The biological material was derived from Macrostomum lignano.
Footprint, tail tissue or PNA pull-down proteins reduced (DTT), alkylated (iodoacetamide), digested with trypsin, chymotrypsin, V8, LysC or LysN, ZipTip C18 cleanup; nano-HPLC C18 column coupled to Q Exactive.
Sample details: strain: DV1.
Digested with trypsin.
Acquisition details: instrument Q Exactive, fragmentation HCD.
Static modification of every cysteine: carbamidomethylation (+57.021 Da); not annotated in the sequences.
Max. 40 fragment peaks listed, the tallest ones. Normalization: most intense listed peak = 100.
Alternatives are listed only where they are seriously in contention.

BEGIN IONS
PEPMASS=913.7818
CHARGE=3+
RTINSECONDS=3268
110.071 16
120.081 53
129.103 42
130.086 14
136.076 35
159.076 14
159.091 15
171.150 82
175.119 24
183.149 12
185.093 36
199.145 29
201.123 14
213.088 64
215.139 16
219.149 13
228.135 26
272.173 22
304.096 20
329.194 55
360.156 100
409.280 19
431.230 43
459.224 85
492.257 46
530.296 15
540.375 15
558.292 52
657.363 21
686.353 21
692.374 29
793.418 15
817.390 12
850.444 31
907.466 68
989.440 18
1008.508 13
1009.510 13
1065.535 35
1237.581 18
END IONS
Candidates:
  VVPDFVVQMGDITTGDGTGGTSIYGPR (very strong)
PTMs: none
Molecular formula: C119H187N31O41S
Theoretical neutral mass: 2738.3221 Da
Mass error: +0.5 ppm
Matched intensity: 86%
Residues the ladder does not order: P3-F5, V7-T14, G15-D16, S22-I23
Annotated peaks: immonium F = 120.08, immonium Y = 136.08, int. TG = 159.08, a2 = 171.15, y1 = 175.12, int. PD-CO = 185.09, b2 = 199.15, int. SI = 201.12, int. PD = 213.09, int. IT = 215.14, int. VQ = 228.14, y2 = 272.17, int. MGD = 304.10, y3 = 329.19, int. PDF = 360.16, int. IYGP = 431.23, int. VPDF = 459.22, y4 = 492.26, a5 = 530.30, b5 = 558.29, b6 = 657.36, int. PDFVVQ = 686.35, y6 = 692.37, y7 = 793.42, y8 = 850.44, y9 = 907.47, y10 = 1008.51, y10 M+1 = 1009.51, y11 = 1065.54, y13 = 1237.58